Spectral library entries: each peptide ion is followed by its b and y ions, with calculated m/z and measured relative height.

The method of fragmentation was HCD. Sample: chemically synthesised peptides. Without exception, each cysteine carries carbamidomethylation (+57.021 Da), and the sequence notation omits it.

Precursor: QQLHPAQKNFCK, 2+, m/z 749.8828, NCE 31
> 147.113 3 y_1
> 257.124 19 b_2
> 307.143 21 y_2
> 370.208 14 b_3
> 454.212 11 y_3
> 507.267 13 b_4
> 565.282 10 y_9²⁺
> 568.255 10 y_4
> 596.815 2 b_10²⁺
> 621.824 5 y_10²⁺
> 675.357 3 b_6
> 676.830 8 b_11²⁺
> 685.854 5 y_11²⁺
> 696.350 10 y_5
> 803.416 3 b_7
> 824.408 5 y_6
> 895.445 10 y_7
> 931.511 2 b_8
> 992.498 100 y_8
> 1129.557 17 y_9
> 1192.622 3 b_10
> 1242.641 10 y_10

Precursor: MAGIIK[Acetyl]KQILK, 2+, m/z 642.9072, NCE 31
> 147.113 34 y_1
> 203.085 33 b_2
> 260.106 67 b_3
> 260.197 30 y_2
> 373.190 29 b_4
> 373.281 9 y_3
> 400.274 2 y_6²⁺
> 486.274 8 b_5
> 501.340 19 y_4
> 513.358 10 y_8²⁺
> 541.868 64 y_9²⁺
> 577.387 53 y_10²⁺
> 629.434 33 y_5
> 656.380 10 b_6
> 799.540 64 y_6
> 912.624 100 y_7
> 1025.618 24 b_9
> 1082.730 42 y_9
> 1138.702 13 b_10
> 1153.767 18 y_10

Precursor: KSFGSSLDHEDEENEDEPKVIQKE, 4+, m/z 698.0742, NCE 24
> 421.261 33 y_7²⁺
> 858.721 33 y_22³⁺
> 887.731 100 y_23³⁺

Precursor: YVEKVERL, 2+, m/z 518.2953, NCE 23
> 263.139 44 b_2
> 288.203 5 y_2
> 322.708 4 y_5²⁺
> 387.229 51 y_6²⁺
> 392.182 15 b_3
> 417.246 15 y_3
> 436.764 31 y_7²⁺
> 452.748 18 b_7²⁺
> 516.314 46 y_4
> 520.277 7 b_4
> 619.345 7 b_5
> 644.409 39 y_5
> 748.388 5 b_6
> 773.452 100 y_6
> 872.520 3 y_7

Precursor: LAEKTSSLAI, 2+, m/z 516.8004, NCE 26
> 132.102 70 y_1
> 185.128 32 b_2
> 203.139 67 y_2
> 272.160 1 b_5²⁺
> 314.171 5 b_3
> 316.223 2 y_3
> 359.193 5 b_7²⁺
> 415.735 16 b_8²⁺
> 451.253 18 b_9²⁺
> 543.314 4 b_5
> 591.335 1 y_6
> 630.346 3 b_6
> 717.378 44 b_7
> 719.430 7 y_7
> 830.462 100 b_8
> 848.472 38 y_8
> 901.499 83 b_9
> 919.509 19 y_9

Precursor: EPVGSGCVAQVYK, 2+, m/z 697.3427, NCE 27
> 147.113 24 y_1
> 227.103 8 b_2
> 310.176 58 y_2
> 409.245 24 y_3
> 462.734 4 y_8²⁺
> 470.225 3 b_5
> 534.761 9 y_10²⁺
> 537.303 24 y_4
> 584.295 28 y_11²⁺
> 608.340 44 y_5
> 632.821 25 y_12²⁺
> 707.409 23 y_6
> 867.439 22 y_7
> 924.461 100 y_8
> 985.441 5 b_10
> 1011.493 31 y_9
> 1068.514 88 y_10
> 1084.509 4 b_11
> 1167.583 23 y_11

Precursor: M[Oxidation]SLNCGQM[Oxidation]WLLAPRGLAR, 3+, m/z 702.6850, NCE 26
> 175.119 7 y_1
> 235.075 49 b_2
> 335.211 10 y_6²⁺
> 348.159 43 b_3
> 370.730 35 y_7²⁺
> 427.272 14 y_8²⁺
> 462.202 12 b_4
> 483.814 10 y_9²⁺
> 576.854 11 y_10²⁺
> 622.232 7 b_5
> 650.371 13 y_11²⁺
> 714.401 10 y_12²⁺
> 742.911 68 y_13²⁺
> 822.927 70 y_14²⁺
> 874.407 4 b_15²⁺
> 879.948 100 y_15²⁺
> 936.490 29 y_16²⁺
> 980.006 10 y_17²⁺

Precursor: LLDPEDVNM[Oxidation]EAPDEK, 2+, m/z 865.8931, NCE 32
> 147.113 7 y_1
> 227.175 30 b_2
> 276.155 32 y_2
> 342.202 27 b_3
> 391.182 7 y_3
> 488.235 100 y_4
> 559.272 33 y_5
> 568.298 2 b_5
> 646.769 1 y_11²⁺
> 683.325 2 b_6
> 688.315 14 y_6
> 695.296 66 y_12²⁺
> 752.809 5 y_13²⁺
> 782.393 4 b_7
> 835.350 10 y_7
> 949.393 29 y_8
> 1048.462 12 y_9
> 1163.489 21 y_10
> 1292.531 9 y_11
> 1389.584 25 y_12
> 1504.611 10 y_13

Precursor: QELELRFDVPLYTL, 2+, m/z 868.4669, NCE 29
> 132.102 13 y_1
> 233.150 64 y_2
> 258.108 14 b_2
> 371.193 9 b_3
> 396.213 22 y_3
> 516.261 9 b_8²⁺
> 565.796 20 b_9²⁺
> 606.350 67 y_5
> 614.322 31 b_10²⁺
> 670.864 17 b_11²⁺
> 769.420 8 b_6
> 802.920 20 b_13²⁺
> 1031.516 62 b_8
> 1130.584 100 b_9
> 1340.721 55 b_11
> 1503.784 28 b_12

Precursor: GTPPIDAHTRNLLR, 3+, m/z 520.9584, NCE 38
> 159.076 5 b_2
> 175.119 18 y_1
> 288.203 1 y_2
> 386.743 1 y_6²⁺
> 455.272 2 y_7²⁺
> 490.791 43 y_8²⁺
> 515.330 2 y_4
> 548.305 25 y_9²⁺
> 604.847 25 y_10²⁺
> 653.373 100 y_11²⁺
> 693.878 2 b_13²⁺
> 701.899 21 y_12²⁺

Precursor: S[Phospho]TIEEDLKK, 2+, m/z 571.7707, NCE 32
> 147.113 22 y_1
> 269.053 3 b_2
> 275.208 12 y_2
> 382.137 3 b_3
> 388.292 16 y_3
> 437.748 19 y_7²⁺
> 488.271 4 y_8²⁺
> 503.319 12 y_4
> 632.361 32 y_5
> 761.404 100 y_6
> 874.488 30 y_7
> 975.536 10 y_8

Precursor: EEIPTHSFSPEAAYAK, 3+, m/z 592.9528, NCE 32
> 147.113 24 y_1
> 218.150 33 y_2
> 259.092 81 b_2
> 354.172 7 b_6²⁺
> 372.177 6 b_3
> 375.195 98 y_7²⁺
> 381.213 31 y_3
> 418.711 7 y_8²⁺
> 452.250 25 y_4
> 469.229 5 b_4
> 523.287 56 y_5
> 570.277 12 b_5
> 604.291 77 y_11²⁺
> 652.330 35 y_6
> 654.815 23 y_12²⁺
> 663.304 3 b_12²⁺
> 703.341 100 y_13²⁺
> 707.336 1 b_6
> 749.383 85 y_7
> 759.883 23 y_14²⁺
> 824.404 1 y_15²⁺
> 836.415 31 y_8
> 983.483 26 y_9
> 1028.468 2 b_9
> 1070.515 42 y_10
> 1207.574 7 y_11
> 1308.622 3 y_12

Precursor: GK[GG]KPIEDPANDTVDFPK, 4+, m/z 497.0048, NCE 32
> 147.113 14 y_1
> 244.166 100 y_2
> 300.167 20 b_2
> 350.857 3 b_9³⁺
> 384.224 5 b_6²⁺
> 391.234 34 y_3
> 428.262 6 b_3
> 441.738 57 b_7²⁺
> 490.264 31 b_8²⁺
> 506.261 94 y_4
> 525.783 37 b_9²⁺
> 552.272 5 y_10²⁺
> 582.804 17 b_10²⁺
> 605.329 86 y_5
> 638.398 8 b_5
> 640.318 22 b_11²⁺
> 706.377 31 y_6
> 767.441 17 b_6
> 821.404 19 y_7
> 882.468 29 b_7
> 935.447 12 y_8
> 1050.558 7 b_9